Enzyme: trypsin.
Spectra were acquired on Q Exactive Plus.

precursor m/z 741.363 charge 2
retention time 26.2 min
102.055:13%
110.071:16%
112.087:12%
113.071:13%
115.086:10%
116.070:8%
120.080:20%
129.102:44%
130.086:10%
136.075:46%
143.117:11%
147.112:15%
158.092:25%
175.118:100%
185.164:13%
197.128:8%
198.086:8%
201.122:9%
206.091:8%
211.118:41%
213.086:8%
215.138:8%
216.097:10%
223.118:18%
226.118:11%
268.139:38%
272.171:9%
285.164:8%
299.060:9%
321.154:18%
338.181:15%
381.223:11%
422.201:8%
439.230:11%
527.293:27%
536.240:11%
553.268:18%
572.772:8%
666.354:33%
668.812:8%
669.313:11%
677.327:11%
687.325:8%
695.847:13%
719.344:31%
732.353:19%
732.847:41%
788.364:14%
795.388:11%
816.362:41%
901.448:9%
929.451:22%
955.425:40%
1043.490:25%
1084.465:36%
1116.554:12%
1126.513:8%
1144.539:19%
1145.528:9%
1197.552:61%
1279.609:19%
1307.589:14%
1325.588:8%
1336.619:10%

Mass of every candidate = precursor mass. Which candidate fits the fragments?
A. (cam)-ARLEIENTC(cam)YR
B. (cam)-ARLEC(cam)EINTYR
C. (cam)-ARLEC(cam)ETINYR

It is B, (cam)-ARLEC(cam)EINTYR.

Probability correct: 90%
Peak annotations: y1 (175.118) | y2 (338.181) | y3 (439.230) | y4 (553.268) | y5 (666.354) | y6 (795.388) | y7 (955.425) | y8 (1084.465) | y9 (1197.552) | y10++ (677.327) | b2 (285.164) | b4 (527.293) | b5 (687.325) | b6 (816.362) | b7 (929.451) | b8 (1043.490) | b9 (1144.539) | b9++ (572.772) | b10 (1307.589) | y1-NH3 (158.092) | y2-NH3 (321.154) | y3-NH3 (422.201) | y4-NH3 (536.240) | y10-NH3 (1336.619) | y10-NH3++ (668.812) | b2-NH3 (268.139) | b3-NH3 (381.223) | b5-H2O (669.313) | b9-H2O (1126.513) | a6 (788.364) | a7 (901.448) | a10 (1279.609) | p-H2O++ (732.353) | p-NH3++ (732.847) | int. NT-H2O (198.086) | int. NT (216.097) | immonium E (102.055) | immonium R-NH3 (112.087) | immonium Y (136.075)